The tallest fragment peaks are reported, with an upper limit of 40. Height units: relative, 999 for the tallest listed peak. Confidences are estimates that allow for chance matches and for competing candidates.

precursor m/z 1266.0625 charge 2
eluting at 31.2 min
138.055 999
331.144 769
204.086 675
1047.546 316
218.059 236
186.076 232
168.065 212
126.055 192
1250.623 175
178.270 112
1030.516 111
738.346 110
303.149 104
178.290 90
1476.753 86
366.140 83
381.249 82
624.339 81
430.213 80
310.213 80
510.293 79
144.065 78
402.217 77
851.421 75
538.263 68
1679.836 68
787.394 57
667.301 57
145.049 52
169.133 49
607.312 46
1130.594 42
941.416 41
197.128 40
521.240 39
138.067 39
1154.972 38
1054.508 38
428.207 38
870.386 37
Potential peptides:
- C[Carbamidomethyl]GLVPVLAENYN[Glycan:HexNAc2Hex4]K: 90%
Modifications: carbamidomethylation on C1 and an N-glycan of composition HexNAc2Hex4 on N12
Calculated mass: 2530.1143 Da
Intensity explained: 83%
Backbone bonds with an ion: 7 of 12
Measured neutral mass: 2530.110 Da
Peak assignments: 538.263: y4 | 667.301: y5 | 738.346: y6 | 851.421: y7 | 1047.546: y9 | 218.059: b2 | 331.144: b3 | 430.213: b4 | 521.240: y4-17 | 1030.516: y9-17 | 303.149: a3 | 402.217: a4 | 138.055: HexNAc fragment oxonium | 144.065: HexNAc fragment oxonium | 168.065: HexNAc-2H2O oxonium | 186.076: HexNAc-H2O oxonium | 204.086: HexNAc oxonium | 366.140: HexHexNAc oxonium | 1476.753: Y0 | 1679.836: Y1 | 169.133: VP-28 internal | 197.128: VP internal | 310.213: LVP internal | 381.249: PVLA internal | 510.293: PVLAE internal | 624.339: PVLAEN internal

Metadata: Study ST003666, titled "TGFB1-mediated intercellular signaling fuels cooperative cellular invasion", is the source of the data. organism=Homo sapiens. Sample details: material: conditioned medium; strain: leader subpopulation. Peptides were produced with trypsin as the protease. Instrument: Thermo Orbitrap Fusion Lumos Tribrid; fragmentation: HCD.